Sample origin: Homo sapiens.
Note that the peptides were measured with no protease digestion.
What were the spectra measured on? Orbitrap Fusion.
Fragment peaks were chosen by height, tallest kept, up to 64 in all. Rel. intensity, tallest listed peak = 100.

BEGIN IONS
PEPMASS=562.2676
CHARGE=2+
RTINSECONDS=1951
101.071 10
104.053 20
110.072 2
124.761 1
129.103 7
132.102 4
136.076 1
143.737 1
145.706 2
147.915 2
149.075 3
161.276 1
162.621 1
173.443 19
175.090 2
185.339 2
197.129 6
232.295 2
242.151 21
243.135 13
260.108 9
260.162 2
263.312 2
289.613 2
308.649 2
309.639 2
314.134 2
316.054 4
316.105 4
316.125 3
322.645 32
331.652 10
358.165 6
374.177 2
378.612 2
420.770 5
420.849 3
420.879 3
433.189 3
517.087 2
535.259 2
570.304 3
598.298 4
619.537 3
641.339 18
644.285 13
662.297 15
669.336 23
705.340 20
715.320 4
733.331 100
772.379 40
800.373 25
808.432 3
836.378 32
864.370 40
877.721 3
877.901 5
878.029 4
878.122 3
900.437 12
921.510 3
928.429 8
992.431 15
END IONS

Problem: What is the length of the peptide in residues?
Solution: The peptide has 9 residues.

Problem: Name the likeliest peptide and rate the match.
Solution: REM(ox)QTAMQI, probability 0.99

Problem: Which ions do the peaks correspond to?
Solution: 101.071 [immonium Q], 104.053 [immonium M], 132.102 [y1], 242.151 [y2-H2O], 243.135 [y2-NH3], 260.108 [internal-MQ], 260.162 [y2], 322.645 [b5-H2O^2+], 331.652 [b5^2+], 358.165 [b6-H2O^2+], 374.177 [y3-NH3], 433.189 [b3], 598.298 [b5-CH4SO], 644.285 [b5-H2O], 662.297 [b5], 669.336 [b6-CH4SO], 705.340 [a6], 715.320 [b6-H2O], 733.331 [b6], 800.373 [b7-CH4SO], 836.378 [a7], 864.370 [b7], 928.429 [b8-CH4SO], 992.431 [b8]